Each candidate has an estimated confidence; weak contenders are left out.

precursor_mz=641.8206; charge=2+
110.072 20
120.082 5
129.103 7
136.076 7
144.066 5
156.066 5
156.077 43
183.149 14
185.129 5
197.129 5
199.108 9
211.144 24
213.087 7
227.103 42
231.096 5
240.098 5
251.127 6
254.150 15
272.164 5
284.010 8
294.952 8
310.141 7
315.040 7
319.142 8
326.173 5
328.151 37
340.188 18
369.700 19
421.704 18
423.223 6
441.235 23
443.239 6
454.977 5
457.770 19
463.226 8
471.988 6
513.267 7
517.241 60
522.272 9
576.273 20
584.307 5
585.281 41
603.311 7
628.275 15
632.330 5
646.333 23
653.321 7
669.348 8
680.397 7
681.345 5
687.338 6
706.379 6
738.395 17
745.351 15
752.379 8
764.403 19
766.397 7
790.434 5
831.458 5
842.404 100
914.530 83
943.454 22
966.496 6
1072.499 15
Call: LPETPVEPTYH
Match probability: 0.99
Mods: none
Monoisotopic mass: 1281.6241 Da
Error: +2.0 ppm
Intensity explained: 62%
Protein: Uncharacterized protein C8orf58 (C8orf58, Q8NAV2)
Order taken from the database: V6-E7, P8-T9
Fragment matches: immonium H at 110.07 | immonium Y at 136.08 | y1 at 156.08 | a2 at 183.15 | internal-PV at 197.13 | internal-TP at 199.11 | b2 at 211.14 | internal-ET-H2O at 213.09 | internal-PE at 227.10 | internal-ET at 231.10 | internal-PET-H2O at 310.14 | y2 at 319.14 | internal-PVE at 326.17 | internal-PET at 328.15 | b3 at 340.19 | y7++ at 421.70 | b4-H2O at 423.22 | b4 at 441.24 | y8-H2O++ at 463.23 | y4 at 517.24 | y10-H2O++ at 576.27 | y10++ at 585.28 | y5-H2O at 628.28 | internal-PVEPTY at 687.34 | y6 at 745.35 | b7 at 766.40 | y7 at 842.40 | y8 at 943.45 | y9 at 1072.50

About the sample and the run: The biological source of the sample is Homo sapiens. Fragmentation by HCD.